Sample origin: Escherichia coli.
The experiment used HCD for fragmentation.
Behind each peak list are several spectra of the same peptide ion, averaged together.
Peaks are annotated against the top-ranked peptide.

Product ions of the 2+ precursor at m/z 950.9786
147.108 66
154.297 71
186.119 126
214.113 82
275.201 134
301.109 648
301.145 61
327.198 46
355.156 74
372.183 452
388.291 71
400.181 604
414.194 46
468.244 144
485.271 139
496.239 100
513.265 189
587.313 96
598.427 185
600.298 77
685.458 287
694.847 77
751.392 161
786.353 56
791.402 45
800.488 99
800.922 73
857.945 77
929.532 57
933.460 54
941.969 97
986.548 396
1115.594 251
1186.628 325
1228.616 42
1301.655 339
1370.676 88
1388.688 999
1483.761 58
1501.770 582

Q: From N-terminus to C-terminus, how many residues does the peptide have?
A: Its length is 18 residues.

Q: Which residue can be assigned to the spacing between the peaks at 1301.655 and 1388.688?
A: A residue mass of 87.032, that of serine (S), matches the observed gap of 87.033.

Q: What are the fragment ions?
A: 327.20 (NVL internal), 372.18 (a4), 388.29 (y3), 400.18 (b4), 485.27 (a5), 496.24 (b5-NH3), 513.27 (b5), 598.43 (y5), 600.30 (b6), 685.46 (y6), 694.85 (y13^2+), 751.39 (y14^2+), 786.35 (b8), 800.49 (y7), 800.92 (y15^2+), 857.95 (y16^2+), 929.53 (y8), 941.97 (precursor-H2O^2+), 986.55 (y9), 1115.59 (y10), 1186.63 (y11), 1301.66 (y12), 1370.68 (y13-H2O), 1388.69 (y13), 1483.76 (y14-H2O), 1501.77 (y14)

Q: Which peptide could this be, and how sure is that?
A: GENVLSDAEGEDSPLLKK
Confidence: 99%
Also possible: none